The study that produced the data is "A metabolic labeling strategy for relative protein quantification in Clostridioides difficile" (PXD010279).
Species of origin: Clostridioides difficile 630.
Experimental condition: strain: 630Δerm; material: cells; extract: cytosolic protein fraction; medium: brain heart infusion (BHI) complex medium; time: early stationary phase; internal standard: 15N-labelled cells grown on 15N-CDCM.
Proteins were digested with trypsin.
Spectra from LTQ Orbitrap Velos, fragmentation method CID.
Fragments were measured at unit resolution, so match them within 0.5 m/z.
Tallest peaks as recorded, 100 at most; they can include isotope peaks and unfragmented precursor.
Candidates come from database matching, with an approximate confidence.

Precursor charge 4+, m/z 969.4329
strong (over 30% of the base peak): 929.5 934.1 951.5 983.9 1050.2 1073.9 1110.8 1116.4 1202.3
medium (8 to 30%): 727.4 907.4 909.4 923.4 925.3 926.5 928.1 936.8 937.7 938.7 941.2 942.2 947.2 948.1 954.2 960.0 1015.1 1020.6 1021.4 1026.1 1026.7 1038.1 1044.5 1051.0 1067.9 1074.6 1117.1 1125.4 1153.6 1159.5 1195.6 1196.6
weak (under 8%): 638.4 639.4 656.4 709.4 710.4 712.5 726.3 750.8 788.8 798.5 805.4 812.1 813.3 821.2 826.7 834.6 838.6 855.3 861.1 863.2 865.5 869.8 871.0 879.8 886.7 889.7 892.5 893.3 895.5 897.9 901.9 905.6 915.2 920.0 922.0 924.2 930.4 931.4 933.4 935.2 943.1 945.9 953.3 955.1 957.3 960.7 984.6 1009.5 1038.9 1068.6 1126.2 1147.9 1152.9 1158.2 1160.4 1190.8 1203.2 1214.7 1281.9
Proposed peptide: AAQEQQAAQGAEQAQDN[Deamidated]GPKDDNVVDADFKEVDEDK
Estimated probability: 85%
Next best: AAQEQQAAQGAEQAQDNGPKDDN[Deamidated]VVDADFKEVDEDK - 10%
PTMs: deamidation on N17
Precursor mass error: -0.6 ppm
Matched intensity: 26%
Protein's organism: Clostridioides difficile
Neutral mass: 3873.702 Da
Labelled peaks for the leading candidate:
1009.5 y8
1195.6 y10
1125.4 y20^2
941.2 y25^3
983.9 y27^3
1050.2 y29^3
1073.9 y30^3
1159.5 y32^3
1202.3 y33^3
727.4 b7
798.5 b8
909.4 b9-NH3